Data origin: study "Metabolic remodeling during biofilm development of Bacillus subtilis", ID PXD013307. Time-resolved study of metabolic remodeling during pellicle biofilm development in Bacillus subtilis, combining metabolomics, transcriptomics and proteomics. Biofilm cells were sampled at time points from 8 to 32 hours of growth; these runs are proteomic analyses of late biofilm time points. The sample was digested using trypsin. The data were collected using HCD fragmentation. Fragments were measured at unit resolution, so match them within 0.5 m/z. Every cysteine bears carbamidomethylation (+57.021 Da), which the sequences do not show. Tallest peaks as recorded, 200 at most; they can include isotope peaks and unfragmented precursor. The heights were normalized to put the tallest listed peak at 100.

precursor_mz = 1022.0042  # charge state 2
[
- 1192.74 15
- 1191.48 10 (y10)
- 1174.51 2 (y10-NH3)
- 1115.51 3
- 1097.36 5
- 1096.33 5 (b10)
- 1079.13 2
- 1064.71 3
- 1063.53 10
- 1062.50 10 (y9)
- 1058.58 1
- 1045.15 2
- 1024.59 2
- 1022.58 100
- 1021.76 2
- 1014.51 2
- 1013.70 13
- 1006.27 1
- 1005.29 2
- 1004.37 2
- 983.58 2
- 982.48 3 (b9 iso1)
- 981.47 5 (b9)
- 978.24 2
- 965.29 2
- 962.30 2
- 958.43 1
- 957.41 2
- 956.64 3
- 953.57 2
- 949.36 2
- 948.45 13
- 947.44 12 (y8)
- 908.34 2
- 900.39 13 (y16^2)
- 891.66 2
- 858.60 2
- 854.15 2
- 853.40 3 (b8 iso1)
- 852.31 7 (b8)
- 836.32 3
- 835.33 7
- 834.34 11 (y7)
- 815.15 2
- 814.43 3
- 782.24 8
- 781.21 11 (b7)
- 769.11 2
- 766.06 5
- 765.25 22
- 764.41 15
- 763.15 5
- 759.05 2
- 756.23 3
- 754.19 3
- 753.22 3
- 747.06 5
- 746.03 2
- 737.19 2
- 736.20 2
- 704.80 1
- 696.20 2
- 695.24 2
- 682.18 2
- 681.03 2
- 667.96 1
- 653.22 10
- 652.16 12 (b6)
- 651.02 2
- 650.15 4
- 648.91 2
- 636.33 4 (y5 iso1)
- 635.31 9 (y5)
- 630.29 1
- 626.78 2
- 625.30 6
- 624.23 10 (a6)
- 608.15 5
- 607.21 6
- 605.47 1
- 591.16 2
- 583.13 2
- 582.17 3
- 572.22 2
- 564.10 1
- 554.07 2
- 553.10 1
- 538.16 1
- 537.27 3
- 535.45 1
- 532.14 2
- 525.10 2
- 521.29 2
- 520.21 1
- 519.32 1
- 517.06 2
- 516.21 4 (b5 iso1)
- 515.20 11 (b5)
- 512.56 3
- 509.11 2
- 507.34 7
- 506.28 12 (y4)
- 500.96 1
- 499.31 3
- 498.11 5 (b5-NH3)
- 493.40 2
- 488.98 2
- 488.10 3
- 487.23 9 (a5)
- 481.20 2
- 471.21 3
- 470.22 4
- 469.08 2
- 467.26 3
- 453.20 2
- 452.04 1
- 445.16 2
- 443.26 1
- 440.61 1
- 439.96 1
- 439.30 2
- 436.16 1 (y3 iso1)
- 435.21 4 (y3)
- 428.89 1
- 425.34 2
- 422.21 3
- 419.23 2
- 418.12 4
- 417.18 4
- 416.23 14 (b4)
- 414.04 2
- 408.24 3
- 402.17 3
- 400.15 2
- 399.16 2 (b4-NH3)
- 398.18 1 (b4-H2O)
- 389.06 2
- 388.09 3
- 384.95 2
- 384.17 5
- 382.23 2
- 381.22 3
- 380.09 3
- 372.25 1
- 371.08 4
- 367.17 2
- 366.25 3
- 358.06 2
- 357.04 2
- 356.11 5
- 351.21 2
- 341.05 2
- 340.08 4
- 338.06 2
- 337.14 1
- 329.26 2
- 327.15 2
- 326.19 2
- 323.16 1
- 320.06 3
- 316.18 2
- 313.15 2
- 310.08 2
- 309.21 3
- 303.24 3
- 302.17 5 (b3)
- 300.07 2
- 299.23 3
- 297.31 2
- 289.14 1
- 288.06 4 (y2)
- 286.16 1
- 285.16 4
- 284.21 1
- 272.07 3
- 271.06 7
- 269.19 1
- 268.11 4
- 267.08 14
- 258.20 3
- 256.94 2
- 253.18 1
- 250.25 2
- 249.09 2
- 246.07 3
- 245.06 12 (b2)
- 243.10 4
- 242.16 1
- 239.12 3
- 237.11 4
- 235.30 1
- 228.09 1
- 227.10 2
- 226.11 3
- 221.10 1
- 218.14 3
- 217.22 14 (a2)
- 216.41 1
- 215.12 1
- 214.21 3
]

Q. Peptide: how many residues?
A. A total of 18 residues.

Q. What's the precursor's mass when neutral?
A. The calculation (m/z − 1.00728) × 2 returns 2041.994 Da.

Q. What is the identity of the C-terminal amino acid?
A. Residue: arginine (R).

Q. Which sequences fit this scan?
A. MLGNVHEAEDIAQEAFIR (prob. 99%)

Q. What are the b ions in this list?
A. b2, b3, b4, b5, b6, b7, b8, b9 and b10.

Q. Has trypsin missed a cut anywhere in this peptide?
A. No site was missed.

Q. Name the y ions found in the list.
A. y2, y3, y4, y5, y7, y8, y9, y10 and y16.